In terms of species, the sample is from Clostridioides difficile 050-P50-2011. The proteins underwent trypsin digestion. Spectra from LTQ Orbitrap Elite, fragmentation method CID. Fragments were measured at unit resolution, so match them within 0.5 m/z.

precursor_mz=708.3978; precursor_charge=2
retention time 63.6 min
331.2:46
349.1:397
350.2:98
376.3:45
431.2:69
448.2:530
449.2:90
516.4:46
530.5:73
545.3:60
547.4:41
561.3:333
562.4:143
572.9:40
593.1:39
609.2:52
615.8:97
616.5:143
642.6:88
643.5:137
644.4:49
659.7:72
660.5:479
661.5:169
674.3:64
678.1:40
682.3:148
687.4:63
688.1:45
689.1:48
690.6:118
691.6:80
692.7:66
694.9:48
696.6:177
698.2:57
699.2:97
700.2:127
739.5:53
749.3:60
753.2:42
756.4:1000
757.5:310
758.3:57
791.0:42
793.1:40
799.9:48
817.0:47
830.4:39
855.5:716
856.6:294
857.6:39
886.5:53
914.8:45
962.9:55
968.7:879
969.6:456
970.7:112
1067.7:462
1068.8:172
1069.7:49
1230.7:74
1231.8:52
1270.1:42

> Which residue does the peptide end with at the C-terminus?
It is lysine (K).

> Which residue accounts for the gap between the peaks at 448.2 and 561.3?
It works out to 113.1, which fits leucine or isoleucine (L/I) (residue mass 113.1).

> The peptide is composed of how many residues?
The peptide is 13 residues long.

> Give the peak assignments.
331.2 -> b3-H2O, 349.1 -> b3, 350.2 -> b3 isotope, 448.2 -> b4, 449.2 -> b4 isotope, 530.5 -> y5, 561.3 -> b5, 562.4 -> b5 isotope, 615.8 -> y11²⁺, 642.6 -> y12-H2O²⁺, 660.5 -> b6, 661.5 -> b6 isotope, 699.2 -> precursor-H2O²⁺, 700.2 -> precursor-NH3²⁺, 756.4 -> y7, 855.5 -> y8, 856.6 -> y8 isotope, 886.5 -> b8, 968.7 -> y9, 969.6 -> y9 isotope, 1067.7 -> y10, 1068.8 -> y10 isotope, 1230.7 -> y11, 1231.8 -> y11 isotope

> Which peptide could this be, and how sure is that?
NAYVIVPEVLGNK
Confidence in the match: 0.99

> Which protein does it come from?
Peptidoglycan-binding exported protein (SAMEA1402366_02389, A0AB74R4Y5), residues 166 to 178 (other genes whose proteins hold it: 4).

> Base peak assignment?
The signal at m/z 756.4 corresponds to y7, namely the last 7 residues (PEVLGNK), charge 1+.